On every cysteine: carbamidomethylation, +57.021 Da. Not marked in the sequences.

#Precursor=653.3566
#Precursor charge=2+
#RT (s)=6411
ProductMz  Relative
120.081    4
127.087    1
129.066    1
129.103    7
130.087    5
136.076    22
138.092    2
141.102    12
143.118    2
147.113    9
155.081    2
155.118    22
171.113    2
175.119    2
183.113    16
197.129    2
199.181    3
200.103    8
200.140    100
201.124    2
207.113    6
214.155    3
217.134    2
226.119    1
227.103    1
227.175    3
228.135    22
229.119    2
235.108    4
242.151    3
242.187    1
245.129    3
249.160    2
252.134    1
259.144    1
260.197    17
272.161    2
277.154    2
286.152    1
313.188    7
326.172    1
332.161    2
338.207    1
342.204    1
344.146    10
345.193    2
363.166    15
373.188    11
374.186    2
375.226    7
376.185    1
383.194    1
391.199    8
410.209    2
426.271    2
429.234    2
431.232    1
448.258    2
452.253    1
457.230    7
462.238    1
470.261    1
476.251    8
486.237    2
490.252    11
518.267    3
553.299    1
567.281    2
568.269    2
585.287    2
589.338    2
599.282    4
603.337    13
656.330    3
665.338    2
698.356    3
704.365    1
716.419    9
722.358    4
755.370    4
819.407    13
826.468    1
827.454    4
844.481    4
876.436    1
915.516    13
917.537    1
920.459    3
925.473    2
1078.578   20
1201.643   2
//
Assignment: NIYAQIIDDIK [0.99]
Modifications: none
Formula: C59H96N14O19
Matched intensity: 70%
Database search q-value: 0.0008
Measured neutral mass: 1304.699 Da
Residues whose order the peaks leave open: N1-I2
Identified fragments: 129.103 = y1-H2O | 130.087 = y1-NH3 | 136.076 = imm Y | 147.113 = y1 | 199.181 = int II-CO | 200.103 = int AQ | 200.140 = a2 | 201.124 = int ID-CO | 207.113 = int YA-CO | 214.155 = int QI-CO | 227.175 = int II | 228.135 = b2 | 229.119 = int ID | 235.108 = int YA | 242.151 = int QI | 242.187 = y2-H2O | 249.160 = int IY-CO | 260.197 = y2 | 277.154 = int IY | 313.188 = int AQI | 342.204 = int IID | 344.146 = int IDD | 363.166 = int YAQ | 373.188 = b3-H2O | 375.226 = y3 | 391.199 = b3 | 426.271 = int AQII | 457.230 = int IIDD | 462.238 = b4 | 470.261 = int QIID | 476.251 = int IYAQ | 490.252 = y4 | 603.337 = y5 | 716.419 = y6 | 826.468 = y7-H2O | 827.454 = y7-NH3 | 844.481 = y7 | 915.516 = y8 | 1078.578 = y9

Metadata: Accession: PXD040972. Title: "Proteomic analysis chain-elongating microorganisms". The sample: organism: Clostridium kluyveri-dominated enrichment culture; material: cell pellet; medium: mineral medium. Enzyme used for proteolysis: trypsin. Fragmentation by HCD; spectra measured on Q Exactive.